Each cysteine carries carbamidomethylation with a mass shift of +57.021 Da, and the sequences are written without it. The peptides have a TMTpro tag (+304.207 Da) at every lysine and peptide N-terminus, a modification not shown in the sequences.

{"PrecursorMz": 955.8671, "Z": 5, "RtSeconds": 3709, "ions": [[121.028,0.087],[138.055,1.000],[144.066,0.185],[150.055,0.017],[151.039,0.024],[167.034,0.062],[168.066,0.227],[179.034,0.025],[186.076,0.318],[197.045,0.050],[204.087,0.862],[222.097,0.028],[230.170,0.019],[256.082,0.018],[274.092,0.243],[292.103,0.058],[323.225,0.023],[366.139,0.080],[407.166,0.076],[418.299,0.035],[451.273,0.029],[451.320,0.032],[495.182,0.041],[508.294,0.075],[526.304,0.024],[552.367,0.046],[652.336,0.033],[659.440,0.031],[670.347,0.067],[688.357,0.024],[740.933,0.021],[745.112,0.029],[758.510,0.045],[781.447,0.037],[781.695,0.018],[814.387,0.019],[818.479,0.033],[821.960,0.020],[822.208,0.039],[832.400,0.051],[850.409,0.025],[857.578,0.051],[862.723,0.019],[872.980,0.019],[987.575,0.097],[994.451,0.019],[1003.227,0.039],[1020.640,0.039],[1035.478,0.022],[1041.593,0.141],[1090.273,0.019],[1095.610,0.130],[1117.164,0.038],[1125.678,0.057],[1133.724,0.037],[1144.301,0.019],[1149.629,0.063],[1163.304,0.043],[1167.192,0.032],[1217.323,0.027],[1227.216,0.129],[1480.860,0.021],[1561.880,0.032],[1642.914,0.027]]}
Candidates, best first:
#1 LLQVVYLHSNNITK carrying about 2524 Da of N-glycan of unsettled composition, taking the precursor as the M+1 isotope peak	0.90
Peak labels:
HexNAc fragment: 138.055
HexNAc fragment: 144.066
HexNAc-2H2O: 168.066
HexNAc-H2O: 186.076
HexNAc: 204.087
HexHexNAc: 366.139
b1: 418.299
y1: 451.320
y2: 552.367
b3: 659.440
b4: 758.510
Y1+++: 818.479
b5: 857.578
b6: 1020.640
Y0++: 1125.678
b7: 1133.724
Y1++: 1227.216

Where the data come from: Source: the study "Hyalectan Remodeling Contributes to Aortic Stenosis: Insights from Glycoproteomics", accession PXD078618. The sample was obtained from Homo sapiens. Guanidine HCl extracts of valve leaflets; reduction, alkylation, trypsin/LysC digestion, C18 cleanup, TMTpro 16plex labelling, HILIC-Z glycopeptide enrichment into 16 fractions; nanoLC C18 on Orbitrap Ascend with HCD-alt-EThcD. Recorded for this sample: material: aortic valve leaflet; extract: guanidine HCl extract, glycopeptide enriched (HILIC-Z); multiplexed groups: control valve, noncalcified and calcified regions of diseased valve, pooled reference. Protein digestion was performed with trypsin. MS/MS on Orbitrap Ascend, fragmentation by HCD.